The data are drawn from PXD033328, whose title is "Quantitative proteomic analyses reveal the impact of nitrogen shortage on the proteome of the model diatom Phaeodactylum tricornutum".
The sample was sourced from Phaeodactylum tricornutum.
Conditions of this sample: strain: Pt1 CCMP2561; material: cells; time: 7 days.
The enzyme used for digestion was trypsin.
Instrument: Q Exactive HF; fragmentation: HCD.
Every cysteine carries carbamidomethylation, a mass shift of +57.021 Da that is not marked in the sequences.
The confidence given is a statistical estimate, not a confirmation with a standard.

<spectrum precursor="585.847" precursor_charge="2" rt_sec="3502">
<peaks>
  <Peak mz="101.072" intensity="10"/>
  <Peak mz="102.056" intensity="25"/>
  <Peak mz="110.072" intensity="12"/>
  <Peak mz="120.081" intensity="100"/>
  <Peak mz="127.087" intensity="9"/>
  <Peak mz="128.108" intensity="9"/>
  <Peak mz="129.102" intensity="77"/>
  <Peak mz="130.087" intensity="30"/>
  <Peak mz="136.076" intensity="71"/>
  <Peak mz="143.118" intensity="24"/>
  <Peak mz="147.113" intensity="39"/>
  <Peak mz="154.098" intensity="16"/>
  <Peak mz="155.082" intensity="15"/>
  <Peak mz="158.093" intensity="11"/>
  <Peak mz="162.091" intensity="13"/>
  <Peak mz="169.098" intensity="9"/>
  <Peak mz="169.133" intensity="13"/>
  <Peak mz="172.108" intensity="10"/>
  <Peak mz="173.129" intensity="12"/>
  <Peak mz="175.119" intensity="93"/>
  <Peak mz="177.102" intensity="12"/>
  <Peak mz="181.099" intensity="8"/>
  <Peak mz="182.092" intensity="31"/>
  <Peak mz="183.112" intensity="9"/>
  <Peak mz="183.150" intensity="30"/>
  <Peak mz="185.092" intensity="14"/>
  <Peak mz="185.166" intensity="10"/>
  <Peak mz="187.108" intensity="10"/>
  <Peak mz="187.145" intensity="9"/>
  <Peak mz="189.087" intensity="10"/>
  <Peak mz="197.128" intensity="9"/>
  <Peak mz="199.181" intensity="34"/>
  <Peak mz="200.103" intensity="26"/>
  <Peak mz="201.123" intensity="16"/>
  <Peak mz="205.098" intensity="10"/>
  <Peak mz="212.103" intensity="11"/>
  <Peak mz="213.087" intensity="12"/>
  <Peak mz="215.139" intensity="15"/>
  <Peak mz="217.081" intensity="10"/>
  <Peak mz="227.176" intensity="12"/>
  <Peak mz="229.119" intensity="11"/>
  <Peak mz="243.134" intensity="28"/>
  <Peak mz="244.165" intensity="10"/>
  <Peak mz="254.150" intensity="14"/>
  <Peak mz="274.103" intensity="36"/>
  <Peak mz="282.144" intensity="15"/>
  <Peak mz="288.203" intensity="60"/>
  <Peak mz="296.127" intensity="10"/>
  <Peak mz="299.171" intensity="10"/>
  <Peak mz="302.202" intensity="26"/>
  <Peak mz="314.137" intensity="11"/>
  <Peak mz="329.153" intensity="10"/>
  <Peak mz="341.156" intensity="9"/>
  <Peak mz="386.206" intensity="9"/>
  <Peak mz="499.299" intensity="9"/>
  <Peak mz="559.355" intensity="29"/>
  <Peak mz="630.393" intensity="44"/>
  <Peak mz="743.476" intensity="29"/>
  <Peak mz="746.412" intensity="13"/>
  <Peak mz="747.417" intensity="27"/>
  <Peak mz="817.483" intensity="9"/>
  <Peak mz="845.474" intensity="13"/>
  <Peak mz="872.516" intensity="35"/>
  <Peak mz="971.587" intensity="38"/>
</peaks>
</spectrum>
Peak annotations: a1 at 101.072, E immonium at 102.056, y1-NH3 at 158.093, a2 at 172.108, y1 at 175.119, b2-H2O at 182.092, b2 at 200.103, b3-NH3 at 282.144, y2 at 288.203, b3 at 299.171, y5 at 559.355, y6 at 630.393, y7 at 743.476, y8 at 872.516, y9 at 971.587
Call: QAVELAATVLR
Certainty: confident
Runners-up: none
PTMs: none; Formula: C51H91N15O16; Theoretical neutral mass: 1169.6768 Da; Share of listed intensity explained: 33%; Bonds covered: 7 of 10; Order not shown by the fragments: Q1-A2, A7-V9